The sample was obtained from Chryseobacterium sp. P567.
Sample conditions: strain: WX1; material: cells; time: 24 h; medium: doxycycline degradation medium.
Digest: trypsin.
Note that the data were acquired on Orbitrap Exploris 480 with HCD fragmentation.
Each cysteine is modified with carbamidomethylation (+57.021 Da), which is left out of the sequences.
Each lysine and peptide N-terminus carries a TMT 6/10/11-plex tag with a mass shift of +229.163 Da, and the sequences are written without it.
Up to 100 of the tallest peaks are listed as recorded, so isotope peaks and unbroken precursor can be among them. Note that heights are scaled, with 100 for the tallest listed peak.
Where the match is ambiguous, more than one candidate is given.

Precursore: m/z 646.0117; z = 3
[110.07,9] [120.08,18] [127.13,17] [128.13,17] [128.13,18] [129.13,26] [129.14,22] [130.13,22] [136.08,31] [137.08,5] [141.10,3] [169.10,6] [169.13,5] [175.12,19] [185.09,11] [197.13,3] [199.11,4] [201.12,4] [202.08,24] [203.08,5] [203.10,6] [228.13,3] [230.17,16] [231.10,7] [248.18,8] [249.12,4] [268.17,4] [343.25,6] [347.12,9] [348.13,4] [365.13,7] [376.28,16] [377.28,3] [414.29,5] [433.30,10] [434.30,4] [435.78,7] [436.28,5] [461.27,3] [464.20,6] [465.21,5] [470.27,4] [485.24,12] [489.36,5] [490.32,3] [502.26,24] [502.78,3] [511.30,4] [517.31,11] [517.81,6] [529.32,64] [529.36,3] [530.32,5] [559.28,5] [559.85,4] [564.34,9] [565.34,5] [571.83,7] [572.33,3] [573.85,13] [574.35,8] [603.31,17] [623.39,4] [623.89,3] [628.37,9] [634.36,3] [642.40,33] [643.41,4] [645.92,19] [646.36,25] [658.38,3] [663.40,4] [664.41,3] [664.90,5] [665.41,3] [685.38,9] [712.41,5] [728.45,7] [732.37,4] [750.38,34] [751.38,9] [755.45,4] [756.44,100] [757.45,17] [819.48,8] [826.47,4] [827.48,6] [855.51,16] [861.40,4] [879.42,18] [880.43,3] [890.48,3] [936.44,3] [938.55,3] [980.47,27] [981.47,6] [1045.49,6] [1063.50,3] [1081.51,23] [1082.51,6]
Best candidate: LADINVTTEFTPTER (prob. 0.99)
Calculated mass: 1935.0152 Da; Error: -1.0 ppm; Matched intensity: 62%; Termini: one end was not made by the enzyme
Ions assigned: [(120.08, "imm(F)"), (127.13, "reporter ion"), (128.13, "reporter ion"), (128.13, "reporter ion"), (129.13, "reporter ion"), (129.14, "reporter ion"), (130.13, "reporter ion"), (175.12, "y1"), (185.09, "internal TT-H2O"), (199.11, "internal TP"), (201.12, "internal VT"), (203.10, "internal TT"), (228.13, "internal IN"), (230.17, "whole tag"), (231.10, "internal TE"), (249.12, "internal FT"), (343.25, "b1"), (414.29, "b2"), (485.24, "y4-NH3"), (502.26, "y4"), (529.32, "b3"), (530.32, "b3 iso1"), (603.31, "y5"), (642.40, "b4"), (643.41, "b4 iso1"), (728.45, "a5"), (732.37, "y6-H2O"), (750.38, "y6"), (751.38, "y6 iso1"), (756.44, "b5"), (757.45, "b5 iso1"), (855.51, "b6"), (861.40, "y7-H2O"), (879.42, "y7"), (880.43, "y7 iso1"), (938.55, "b7-H2O"), (980.47, "y8"), (981.47, "y8 iso1"), (1063.50, "y9-H2O"), (1081.51, "y9"), (1082.51, "y9 iso1")]